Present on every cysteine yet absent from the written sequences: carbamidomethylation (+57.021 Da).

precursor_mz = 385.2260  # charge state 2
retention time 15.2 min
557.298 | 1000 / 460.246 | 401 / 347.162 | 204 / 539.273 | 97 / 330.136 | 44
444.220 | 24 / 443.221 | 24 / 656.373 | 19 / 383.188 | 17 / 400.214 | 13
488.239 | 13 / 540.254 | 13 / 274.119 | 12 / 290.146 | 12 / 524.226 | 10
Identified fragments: 290.146 [y2] | 330.136 [y3-NH3] | 347.162 [y3] | 383.188 [int. PLGD] | 443.221 [y4-NH3] | 460.246 [y4] | 557.298 [y5] | 656.373 [y6]
Proposed peptide: LVPLGDR
Posterior probability: 99%
PTMs: none | Calculated mass: 768.4494 Da | Mass error: -15.5 ppm | Explained intensity: 90% | Bond coverage: 5 of 6 | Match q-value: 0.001

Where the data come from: Digestion: trypsin.